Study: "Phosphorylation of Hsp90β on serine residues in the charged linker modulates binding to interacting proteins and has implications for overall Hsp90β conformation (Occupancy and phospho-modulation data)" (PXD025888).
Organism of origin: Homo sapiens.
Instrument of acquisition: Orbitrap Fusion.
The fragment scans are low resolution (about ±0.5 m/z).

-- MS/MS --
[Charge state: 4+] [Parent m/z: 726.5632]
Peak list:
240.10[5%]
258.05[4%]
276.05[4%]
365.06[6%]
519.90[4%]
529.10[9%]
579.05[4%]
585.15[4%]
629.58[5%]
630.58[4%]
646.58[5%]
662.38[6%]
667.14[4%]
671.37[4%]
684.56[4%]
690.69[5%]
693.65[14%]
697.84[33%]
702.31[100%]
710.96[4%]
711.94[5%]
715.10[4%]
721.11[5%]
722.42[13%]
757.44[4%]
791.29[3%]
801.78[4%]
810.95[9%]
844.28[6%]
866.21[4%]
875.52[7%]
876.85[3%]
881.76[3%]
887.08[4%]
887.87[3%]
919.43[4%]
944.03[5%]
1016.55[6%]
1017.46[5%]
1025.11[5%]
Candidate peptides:
  ERDKEVS(ph)DDEAEEKEDKEEEKEK	firm, 99%
Modifications: phosphorylation on S7
Formula: C113H184N31O56P
Monoisotopic mass: 2902.2241 Da
Precursor error: -0.1 ppm
Share of listed intensity explained: 55%
From protein: Heat shock protein HSP 90-alpha (HSP90AA1, P07900)
Observed mass: 2902.224 Da
Peak labels:
* 276.05 = y2+
* 529.10 = b4+
* 693.65 = b12-H3PO4++
* 702.31 = parent-H3PO4++++
* 710.96 = y11++
* 722.42 = parent-H2O++++
* 757.44 = b6+
* 791.29 = y6+
* 810.95 = y13++
* 875.52 = y14++
* 919.43 = y7+
* 944.03 = b16-H3PO4++
* 1025.11 = y17-H3PO4++